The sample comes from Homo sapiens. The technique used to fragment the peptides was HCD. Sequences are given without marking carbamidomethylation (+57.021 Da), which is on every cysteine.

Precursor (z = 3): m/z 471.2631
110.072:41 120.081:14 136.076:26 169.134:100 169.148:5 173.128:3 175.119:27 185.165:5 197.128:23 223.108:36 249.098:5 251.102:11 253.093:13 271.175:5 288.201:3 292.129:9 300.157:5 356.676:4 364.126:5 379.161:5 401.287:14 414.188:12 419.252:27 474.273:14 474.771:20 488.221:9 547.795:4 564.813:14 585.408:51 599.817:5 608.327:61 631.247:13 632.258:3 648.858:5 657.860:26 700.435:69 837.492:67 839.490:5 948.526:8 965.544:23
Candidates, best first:
1) PVSYQHDLALLR 99%
Mass error: +3.9 ppm; Bonds covered: 10 of 11; Protein: Coagulation factor XII (F12, P00748); Position in protein: 455-466; Precursor neutral mass: 1410.767 Da; Order taken from the database: L8-A9
Labelled peaks:
110.07  immonium H
136.08  immonium Y
169.13  a2
175.12  y1
197.13  b2
223.11  SY-CO internal
251.10  SY internal
253.09  HD internal
271.18  y2-NH3
288.20  y2
292.13  YQ internal
300.16  DLA internal
356.68  b6++
379.16  SYQ internal
401.29  y3
414.19  b7++
419.25  y7++
474.27  y8-H2O++
474.77  y8-NH3++
564.81  y9++
585.41  y5
599.82  y10-NH3++
608.33  y10++
648.86  y11-H2O++
657.86  y11++
700.44  y6
837.49  y7
948.53  y8-NH3
965.54  y8